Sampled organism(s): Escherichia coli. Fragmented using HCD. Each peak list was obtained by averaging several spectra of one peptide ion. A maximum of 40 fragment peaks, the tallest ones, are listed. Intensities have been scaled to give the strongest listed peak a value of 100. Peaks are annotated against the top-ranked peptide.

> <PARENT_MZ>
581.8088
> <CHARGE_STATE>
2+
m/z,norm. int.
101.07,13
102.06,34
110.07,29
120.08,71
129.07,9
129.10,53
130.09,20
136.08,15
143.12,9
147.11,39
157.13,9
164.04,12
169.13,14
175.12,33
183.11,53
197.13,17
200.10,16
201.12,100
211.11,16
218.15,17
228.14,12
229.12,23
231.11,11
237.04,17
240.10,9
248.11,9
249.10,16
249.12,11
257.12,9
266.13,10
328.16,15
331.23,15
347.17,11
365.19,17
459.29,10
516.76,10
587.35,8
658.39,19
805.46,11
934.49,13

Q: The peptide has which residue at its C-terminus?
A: K, lysine.

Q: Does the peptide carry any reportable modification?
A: No modification to report.

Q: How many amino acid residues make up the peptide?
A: It contains 10 residues.

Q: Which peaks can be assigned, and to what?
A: 101.07 imm Q | 102.06 a1 | 120.08 imm F | 129.10 y1-H2O | 130.09 y1-NH3 | 147.11 y1 | 200.10 int AQ | 201.12 a2 | 211.11 b2-H2O | 218.15 y2 | 229.12 b2 | 257.12 int QQ | 328.16 int AQQ | 331.23 y3 | 347.17 int FAQ | 459.29 y4 | 587.35 y5 | 658.39 y6 | 805.46 y7 | 934.49 y8

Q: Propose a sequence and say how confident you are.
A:
* EVEFAQQLAK, secure

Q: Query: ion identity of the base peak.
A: m/z 201.12 is due to a2, that is, the first 2 residues (EV), charge 1+, minus CO.